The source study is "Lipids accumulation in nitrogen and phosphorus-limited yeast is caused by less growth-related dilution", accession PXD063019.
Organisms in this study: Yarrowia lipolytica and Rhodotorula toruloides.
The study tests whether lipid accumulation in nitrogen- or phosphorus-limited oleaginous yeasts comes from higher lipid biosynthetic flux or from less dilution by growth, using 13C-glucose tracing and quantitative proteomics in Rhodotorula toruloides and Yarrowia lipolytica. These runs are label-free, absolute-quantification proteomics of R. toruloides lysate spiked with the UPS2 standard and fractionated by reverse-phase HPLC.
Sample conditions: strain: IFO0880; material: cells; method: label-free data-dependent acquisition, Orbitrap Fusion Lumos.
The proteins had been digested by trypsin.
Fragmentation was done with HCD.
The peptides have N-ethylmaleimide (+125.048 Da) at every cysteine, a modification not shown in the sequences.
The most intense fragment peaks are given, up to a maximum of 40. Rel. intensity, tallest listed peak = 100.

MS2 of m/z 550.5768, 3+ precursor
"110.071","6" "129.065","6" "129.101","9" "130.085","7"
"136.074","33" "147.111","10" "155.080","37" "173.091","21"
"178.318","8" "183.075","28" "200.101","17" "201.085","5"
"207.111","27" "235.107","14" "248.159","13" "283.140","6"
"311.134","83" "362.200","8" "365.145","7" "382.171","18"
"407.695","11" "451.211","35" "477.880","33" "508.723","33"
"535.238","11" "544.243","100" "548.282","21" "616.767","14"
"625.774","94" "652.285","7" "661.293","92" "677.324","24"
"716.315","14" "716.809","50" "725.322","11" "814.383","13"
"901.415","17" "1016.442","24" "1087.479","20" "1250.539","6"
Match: EAQAYADSHEWNTK (very strong, 99%)
PTMs: none | Theoretical neutral mass: 1648.7118 Da | Error: -1.9 ppm | Explained intensity: 90% | Measured neutral mass: 1648.709 Da | Cleavage: one end was not made by the enzyme | Order taken from the database: E1-A2
Fragment ions:
"110.071","6"[Imm-H] "129.065","6"[?] "129.101","9"[y1-H2O] "130.085","7"[y1-NH3]
"136.074","33"[Imm-Y] "147.111","10"[y1] "155.080","37"[?] "173.091","21"[a2]
"178.318","8"[?] "183.075","28"[b2-H2O] "200.101","17"[int(AQ)] "201.085","5"[b2]
"207.111","27"[int(AY-CO)] "235.107","14"[int(AY)] "248.159","13"[y2] "283.140","6"[?]
"311.134","83"[b3-H2O] "362.200","8"[y3] "365.145","7"[?] "382.171","18"[b4-H2O]
"407.695","11"[y6(2+)] "451.211","35"[y7(2+)] "477.880","33"[?] "508.723","33"[y8(2+)]
"535.238","11"[y9-H2O(2+)] "544.243","100"[y9(2+)] "548.282","21"[y4] "616.767","14"[y10-H2O(2+)]
"625.774","94"[y10(2+)] "652.285","7"[y11-H2O(2+)] "661.293","92"[y11(2+)] "677.324","24"[y5]
"716.315","14"[y12-H2O(2+)] "716.809","50"[y12-NH3(2+)] "725.322","11"[y12(2+)] "814.383","13"[y6]
"901.415","17"[y7] "1016.442","24"[y8] "1087.479","20"[y9] "1250.539","6"[y10]